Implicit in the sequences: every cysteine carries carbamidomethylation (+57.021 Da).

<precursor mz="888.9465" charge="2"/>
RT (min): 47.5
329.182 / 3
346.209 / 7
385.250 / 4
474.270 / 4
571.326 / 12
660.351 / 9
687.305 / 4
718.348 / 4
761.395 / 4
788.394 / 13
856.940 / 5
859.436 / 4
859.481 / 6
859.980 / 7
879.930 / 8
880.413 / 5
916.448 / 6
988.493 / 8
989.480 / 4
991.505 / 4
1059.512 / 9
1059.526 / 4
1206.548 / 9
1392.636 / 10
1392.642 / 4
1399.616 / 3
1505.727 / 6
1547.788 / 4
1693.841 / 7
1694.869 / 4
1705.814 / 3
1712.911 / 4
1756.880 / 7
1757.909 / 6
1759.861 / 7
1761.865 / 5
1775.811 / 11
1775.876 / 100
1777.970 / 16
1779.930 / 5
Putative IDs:
- IGTLWM[Oxidation]AAQ[Deamidated]QWQQAK: 0.98
Modifications: oxidation on M6 and deamidation on Q9
Calculated monoisotopic mass: 1775.8665 Da
Error: +6.7 ppm
Backbone bonds with an ion: 9 of 14
Fragment matches: y3-NH3 329.182; y3 346.209; b4 385.250; y4 474.270; b5 571.326; y5 660.351; b6 718.348; y6 788.394; prec-CH4SO 2+ 856.940; prec-H2O 2+ 879.930; y8 988.493; b9 989.480; y9 1059.526; y10 1206.548; y11 1392.636; y12 1505.727

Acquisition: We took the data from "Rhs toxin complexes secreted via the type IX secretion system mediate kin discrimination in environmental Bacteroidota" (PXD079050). Source species: Chryseobacterium nematophagum. Conditions of this sample: material: culture supernatant (secreted proteins); time: overnight culture; extract: TCA precipitation. Digestion enzyme: trypsin. The peptides were measured on timsTOF HT.